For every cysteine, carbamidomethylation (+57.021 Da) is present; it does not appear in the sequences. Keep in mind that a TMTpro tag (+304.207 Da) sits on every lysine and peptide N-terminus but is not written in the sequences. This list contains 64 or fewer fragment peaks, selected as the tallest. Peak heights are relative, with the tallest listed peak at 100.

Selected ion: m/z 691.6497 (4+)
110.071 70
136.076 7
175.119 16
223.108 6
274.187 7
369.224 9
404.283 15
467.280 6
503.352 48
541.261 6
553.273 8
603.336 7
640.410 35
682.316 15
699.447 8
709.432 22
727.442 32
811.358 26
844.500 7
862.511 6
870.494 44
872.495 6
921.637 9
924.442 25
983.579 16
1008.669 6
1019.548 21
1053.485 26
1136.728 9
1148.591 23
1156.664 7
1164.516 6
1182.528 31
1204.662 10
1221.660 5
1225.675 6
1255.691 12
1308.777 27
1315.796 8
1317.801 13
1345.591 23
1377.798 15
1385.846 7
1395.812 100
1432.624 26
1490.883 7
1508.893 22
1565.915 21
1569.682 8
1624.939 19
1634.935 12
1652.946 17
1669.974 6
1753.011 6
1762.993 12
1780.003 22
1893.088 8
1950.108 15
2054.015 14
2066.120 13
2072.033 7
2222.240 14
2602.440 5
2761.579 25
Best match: KLASQGDSIGSQLGPIHPPPR (high)
Modified residues: only the fixed ones
Formula: C110[13C]14H205N31[15N]4O35
Calculated monoisotopic mass: 2762.5688 Da
Precursor mass error: +0.3 ppm
Matched intensity: 39%
From protein: Far upstream element-binding protein 2 (Khsrp, Q99PF5)
Species: Rattus norvegicus
Observed mass: 2762.570 Da
Marked peaks: b8 (1395.812), immonium H (110.071), y8 (870.494), b7 (1308.777), b9 (1508.893), b10 (1565.915), b11 (1652.946), y1 (175.119), y9 (983.579), b8-H2O (1377.798), y12 (1255.691), b12-H2O (1762.993), b11-H2O (1634.935), b3 (921.637), b5 (1136.728), y3 (369.224), b9-H2O (1490.883), y5 (603.336), b4 (1008.669)
Looks chimeric with: VVHSYEELEENYTR/3 at m/z 691.35, with b2 (503.352), y4 (553.273), b3 (640.410), y5 (682.316), b4 (727.442), y6 (811.358), y7 (924.442), b6 (1019.548), y8 (1053.485), b7 (1148.591), y9 (1182.528), y10 (1345.591), y11 (1432.624), y12 (1569.682)

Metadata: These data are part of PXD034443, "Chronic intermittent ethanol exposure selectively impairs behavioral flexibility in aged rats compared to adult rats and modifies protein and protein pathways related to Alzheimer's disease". Taxon: Rattus norvegicus. Sample conditions: material: hippocampus; time: young adult (8 weeks old at start); tmt mix: ethanol gavage and water gavage rats; fraction: 12. Proteins were cut into peptides with trypsin. Instrument of acquisition: Q Exactive HF.